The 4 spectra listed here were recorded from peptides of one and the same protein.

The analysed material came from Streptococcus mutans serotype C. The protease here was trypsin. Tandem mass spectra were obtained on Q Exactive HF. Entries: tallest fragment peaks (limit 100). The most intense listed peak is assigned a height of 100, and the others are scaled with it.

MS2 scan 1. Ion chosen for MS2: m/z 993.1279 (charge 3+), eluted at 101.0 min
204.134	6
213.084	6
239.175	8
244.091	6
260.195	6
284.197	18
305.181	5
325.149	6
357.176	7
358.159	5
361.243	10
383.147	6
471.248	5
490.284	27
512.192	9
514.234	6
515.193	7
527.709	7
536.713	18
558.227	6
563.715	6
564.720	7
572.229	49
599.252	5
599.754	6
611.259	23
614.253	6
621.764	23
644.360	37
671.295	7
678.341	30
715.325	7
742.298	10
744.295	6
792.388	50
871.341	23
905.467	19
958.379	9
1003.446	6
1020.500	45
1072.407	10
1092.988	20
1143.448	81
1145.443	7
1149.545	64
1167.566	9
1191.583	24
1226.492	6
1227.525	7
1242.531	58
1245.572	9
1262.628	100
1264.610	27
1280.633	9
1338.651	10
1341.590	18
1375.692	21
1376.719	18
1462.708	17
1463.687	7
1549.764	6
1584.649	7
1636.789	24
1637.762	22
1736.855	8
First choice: MNHEVMESNAVVSSSIIEDINGMETIK 90%
Fragment assignments: y11 1262.628; b10 1143.448; y10 1149.545; b11 1242.531; y7 792.388; b10 2+ 572.229; y9 1020.500; y6 678.341; y4 490.284; y15 1636.789; b5 611.259; b7 871.341; b11 2+ 621.764; y12 1375.692; y8 905.467; b9 2+ 536.713; b12 1341.590; b6 742.298; b9 1072.407; y3 361.243; b4 512.192; b8 958.379; b9-H2O 2+ 527.709; b15-H2O 1584.649; b12 2+ 671.295; y14 1549.764; b3 383.147; y2 260.195; b10-NH3 2+ 563.715; int(IED) 358.159

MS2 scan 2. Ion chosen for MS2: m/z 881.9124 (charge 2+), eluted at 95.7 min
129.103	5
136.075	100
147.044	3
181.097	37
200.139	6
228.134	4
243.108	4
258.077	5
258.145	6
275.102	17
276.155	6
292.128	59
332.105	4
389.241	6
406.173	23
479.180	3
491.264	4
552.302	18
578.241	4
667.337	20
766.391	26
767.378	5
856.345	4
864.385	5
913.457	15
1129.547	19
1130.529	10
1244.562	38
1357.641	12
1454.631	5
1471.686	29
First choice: YQNIDSEFVDYLEK 99%
Fragment assignments: Imm-Y 136.075; b2 292.128; y10 1244.562; y12 1471.686; y6 766.391; b3 406.173; y5 667.337; y9 1129.547; y4 552.302; b2-NH3 275.102; y7 913.457; y11 1357.641; y2 276.155; y3 389.241; int(NI-CO) 200.139; y2-H2O 258.145; y1-H2O 129.103; int(DSE) 332.105; int(QN) 243.108; int(NI) 228.134

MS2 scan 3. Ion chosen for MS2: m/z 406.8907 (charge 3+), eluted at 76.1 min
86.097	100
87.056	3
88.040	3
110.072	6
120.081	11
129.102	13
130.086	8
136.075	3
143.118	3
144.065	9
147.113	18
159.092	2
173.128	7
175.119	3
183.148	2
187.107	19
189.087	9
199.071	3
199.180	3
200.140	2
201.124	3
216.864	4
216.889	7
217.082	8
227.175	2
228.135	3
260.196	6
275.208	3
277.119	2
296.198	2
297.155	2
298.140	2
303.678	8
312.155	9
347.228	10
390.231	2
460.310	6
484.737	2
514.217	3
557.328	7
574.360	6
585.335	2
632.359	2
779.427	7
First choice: DTLSDINLSIK 99%
Fragment assignments: Imm-L/I 86.097; y1 147.113; y1-H2O 129.102; y3 347.228; b3-H2O 312.155; a2 189.087; b2 217.082; y1-NH3 130.086; int(LS-CO) 173.128; y5-NH3 557.328; y5 574.360; y2 260.196; y4 460.310; a1 88.040; int(LS) 201.124; int(IN) 228.135; Imm-N 87.056; b2-H2O 199.071; b5-H2O 514.217; int(IN-CO) 200.140

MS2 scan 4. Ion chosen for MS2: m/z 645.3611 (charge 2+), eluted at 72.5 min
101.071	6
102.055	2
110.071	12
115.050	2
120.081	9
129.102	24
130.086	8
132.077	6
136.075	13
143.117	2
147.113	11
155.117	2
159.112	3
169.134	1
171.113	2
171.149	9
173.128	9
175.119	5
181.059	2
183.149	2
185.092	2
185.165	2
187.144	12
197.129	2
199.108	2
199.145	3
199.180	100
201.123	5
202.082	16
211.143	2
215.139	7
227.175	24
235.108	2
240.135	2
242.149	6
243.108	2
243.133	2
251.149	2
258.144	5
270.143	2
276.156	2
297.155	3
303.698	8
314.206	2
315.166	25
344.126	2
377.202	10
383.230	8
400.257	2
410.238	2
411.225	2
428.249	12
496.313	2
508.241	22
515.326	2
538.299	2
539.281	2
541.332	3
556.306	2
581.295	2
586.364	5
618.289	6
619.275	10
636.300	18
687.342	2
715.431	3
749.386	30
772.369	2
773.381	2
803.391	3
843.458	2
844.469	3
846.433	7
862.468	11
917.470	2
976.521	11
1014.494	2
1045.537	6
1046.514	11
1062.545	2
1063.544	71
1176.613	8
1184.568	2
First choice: IISNLLQMTEK 99%
Fragment assignments: a2 199.180; y9 1063.544; y6 749.386; int(ISN) 315.166; b2 227.175; y1-H2O 129.102; y4 508.241; y5 636.300; int(SN) 202.082; b4 428.249; y7 862.468; y8 976.521; y1 147.113; y9-NH3 1046.514; y5-NH3 619.275; y3 377.202; int(IS-CO) 173.128; y1-NH3 130.086; Imm-Q 101.071; int(LQ) 242.149; y5-H2O 618.289; y9-H2O 1045.537; int(IS) 201.123; y2-H2O 258.144; int(ISN-H2O) 297.155; b5 541.332; b4-NH3 411.225; b4-H2O 410.238; b3 314.206; y2 276.156; a4 400.257; Imm-E 102.055

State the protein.
Peptide cleavage/export ABC transporter (IGS65_006450, A0AAX1K0V4).

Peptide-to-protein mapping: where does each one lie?
MNHEVMESNAVVSSSIIEDINGMETIK (376-402), YQNIDSEFVDYLEK (411-424), DTLSDINLSIK (542-552), IISNLLQMTEK (703-713).

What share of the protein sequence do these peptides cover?
63/760 residues (8%).